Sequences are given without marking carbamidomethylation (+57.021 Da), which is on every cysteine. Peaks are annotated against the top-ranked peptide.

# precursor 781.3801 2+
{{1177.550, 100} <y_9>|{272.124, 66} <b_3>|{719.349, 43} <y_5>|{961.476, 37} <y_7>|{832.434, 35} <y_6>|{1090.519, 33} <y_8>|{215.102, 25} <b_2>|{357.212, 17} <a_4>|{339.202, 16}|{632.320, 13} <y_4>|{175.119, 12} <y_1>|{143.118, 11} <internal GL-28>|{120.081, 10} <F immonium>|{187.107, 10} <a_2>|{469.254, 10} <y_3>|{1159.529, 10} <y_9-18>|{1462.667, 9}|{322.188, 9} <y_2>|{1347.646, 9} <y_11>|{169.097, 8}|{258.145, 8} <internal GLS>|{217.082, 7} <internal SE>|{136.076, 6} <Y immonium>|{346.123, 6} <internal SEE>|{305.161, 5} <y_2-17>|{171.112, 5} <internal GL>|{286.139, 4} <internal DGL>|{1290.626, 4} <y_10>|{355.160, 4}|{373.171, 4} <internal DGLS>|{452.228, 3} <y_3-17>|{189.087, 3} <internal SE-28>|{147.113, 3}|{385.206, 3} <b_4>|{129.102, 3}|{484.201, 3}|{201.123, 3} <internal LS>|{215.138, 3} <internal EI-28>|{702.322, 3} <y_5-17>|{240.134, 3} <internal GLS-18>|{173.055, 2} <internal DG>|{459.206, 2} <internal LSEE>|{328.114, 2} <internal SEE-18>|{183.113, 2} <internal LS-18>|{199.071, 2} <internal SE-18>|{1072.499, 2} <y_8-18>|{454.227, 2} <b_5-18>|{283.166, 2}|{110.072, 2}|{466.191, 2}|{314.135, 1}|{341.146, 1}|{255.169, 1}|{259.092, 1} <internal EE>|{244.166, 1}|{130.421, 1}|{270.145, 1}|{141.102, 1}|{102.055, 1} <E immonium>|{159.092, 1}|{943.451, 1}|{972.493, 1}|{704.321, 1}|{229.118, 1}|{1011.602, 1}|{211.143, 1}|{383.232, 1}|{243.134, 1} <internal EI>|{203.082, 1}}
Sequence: VDGLSEEISYFFR
Match confidence: 99%
Modifications: none
Chemical formula: C72H104N16O23
Theoretical neutral mass: 1560.7460 Da
Precursor mass error: -0.2 ppm
Intensity explained: 88%
Backbone bonds with an ion: 11 of 12
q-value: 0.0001
From protein: Titin isoform X1 (ttn.2, A0AC58GHF7)
Order taken from the database: V1-D2

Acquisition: Source species: Danio rerio. Experimental condition: material: larval heads. The digest was prepared with trypsin. The instrument in this experiment was Q Exactive. Multiply charged fragments may be listed at their singly charged m/z, since the data were charge-deconvoluted.